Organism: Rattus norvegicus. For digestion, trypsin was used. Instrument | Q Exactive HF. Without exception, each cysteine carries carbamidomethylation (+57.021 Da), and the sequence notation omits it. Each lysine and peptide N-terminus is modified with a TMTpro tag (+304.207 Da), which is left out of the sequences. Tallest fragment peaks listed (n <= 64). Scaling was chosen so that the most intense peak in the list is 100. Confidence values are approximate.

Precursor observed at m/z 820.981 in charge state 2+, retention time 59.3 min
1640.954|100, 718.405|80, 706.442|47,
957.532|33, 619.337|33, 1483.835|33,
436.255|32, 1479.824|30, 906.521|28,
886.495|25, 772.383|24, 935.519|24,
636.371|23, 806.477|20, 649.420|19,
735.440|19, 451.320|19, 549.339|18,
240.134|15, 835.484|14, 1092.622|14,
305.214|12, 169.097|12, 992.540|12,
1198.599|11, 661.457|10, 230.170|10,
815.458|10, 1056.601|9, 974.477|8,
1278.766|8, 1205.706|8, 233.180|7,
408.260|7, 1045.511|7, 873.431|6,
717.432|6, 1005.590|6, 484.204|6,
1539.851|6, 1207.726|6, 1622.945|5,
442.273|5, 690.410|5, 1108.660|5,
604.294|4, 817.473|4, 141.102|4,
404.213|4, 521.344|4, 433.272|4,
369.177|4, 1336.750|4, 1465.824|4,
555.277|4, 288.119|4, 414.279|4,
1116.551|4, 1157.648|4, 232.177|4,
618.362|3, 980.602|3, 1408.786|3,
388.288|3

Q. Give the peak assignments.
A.
* 451.320 = y1 +K
* 649.420 = y3 +PT
* 706.442 = y4 +G
* 835.484 = y5 +E
* 906.521 = y6 +A
* 1005.590 = y7 +V
* 1092.622 = y8 +S
* 1205.706 = y9 +I
* 436.255 = b1 +M
* 549.339 = b2 +I
* 636.371 = b3 +S
* 735.440 = b4 +V
* 806.477 = b5 +A
* 935.519 = b6 +E
* 992.540 = b7 +G
* 817.473 = y5-H2O
* 618.362 = b3-H2O
* 717.432 = b4-H2O
* 408.260 = a1
* 521.344 = a2
* 1640.954 = p
* 305.214 = tag ion

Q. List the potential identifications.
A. MISVAEGPTK 99%

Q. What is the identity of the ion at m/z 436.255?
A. m/z 436.255 is labelled b1, which refers to the first residue (M), charge 1+.

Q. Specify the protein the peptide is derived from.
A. MTOR-associated protein MEAK7 (Meak7, A0ABK0LQB5), residues 111 to 120.

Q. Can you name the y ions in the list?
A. y1, y3, y4, y5, y6, y7, y8 and y9.

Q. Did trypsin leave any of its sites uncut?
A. No site was missed.